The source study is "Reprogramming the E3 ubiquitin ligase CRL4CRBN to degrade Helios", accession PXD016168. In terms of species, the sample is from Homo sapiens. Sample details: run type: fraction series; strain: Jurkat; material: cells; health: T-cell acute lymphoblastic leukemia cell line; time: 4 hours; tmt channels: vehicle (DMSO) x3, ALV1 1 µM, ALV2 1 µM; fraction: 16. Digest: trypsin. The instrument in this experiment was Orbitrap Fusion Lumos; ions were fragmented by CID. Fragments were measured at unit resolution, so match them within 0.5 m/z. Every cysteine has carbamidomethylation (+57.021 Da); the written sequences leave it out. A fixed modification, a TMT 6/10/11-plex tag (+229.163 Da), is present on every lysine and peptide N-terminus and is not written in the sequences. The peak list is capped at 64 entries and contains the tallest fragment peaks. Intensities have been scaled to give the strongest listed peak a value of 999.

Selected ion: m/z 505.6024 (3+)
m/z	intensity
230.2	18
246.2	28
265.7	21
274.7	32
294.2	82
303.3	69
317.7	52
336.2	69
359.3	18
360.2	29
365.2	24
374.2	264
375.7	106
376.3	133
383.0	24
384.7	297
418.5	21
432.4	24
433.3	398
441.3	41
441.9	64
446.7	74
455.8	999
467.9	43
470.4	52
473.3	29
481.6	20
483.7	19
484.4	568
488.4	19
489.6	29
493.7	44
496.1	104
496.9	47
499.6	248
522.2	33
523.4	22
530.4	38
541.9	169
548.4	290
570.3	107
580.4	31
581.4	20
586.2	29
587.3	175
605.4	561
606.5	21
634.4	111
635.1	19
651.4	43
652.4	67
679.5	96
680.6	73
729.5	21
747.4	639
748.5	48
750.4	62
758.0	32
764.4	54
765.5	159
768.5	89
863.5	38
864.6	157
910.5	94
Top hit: M(ox)QELYGDGK 0.99
PTMs: oxidation on M1
Formula: C60[13C]8H109N13[15N]2O21S
Explained intensity: 76%
Protein's organism: Homo sapiens
Residues the ladder does not order: M1-E3
Fragment assignments: y3²⁺ at 274.7; y4-H2O²⁺ at 294.2; y4²⁺ at 303.3; b4²⁺ at 374.2; y1 at 376.3; y5²⁺ at 384.7; y2 at 433.3; y6²⁺ at 441.3; b5²⁺ at 455.8; b6²⁺ at 484.4; p-H2O³⁺ at 499.6; y3-H2O at 530.4; b7²⁺ at 541.9; y3 at 548.4; b8²⁺ or y8²⁺ at 570.3; y4-H2O at 587.3; y4 at 605.4; y4 iso1 at 606.5; b3 at 634.4; b4-H2O at 729.5; b4 at 747.4; b4 iso1 at 748.5; y5-H2O at 750.4; y5 at 768.5; y6-H2O at 863.5; b5 at 910.5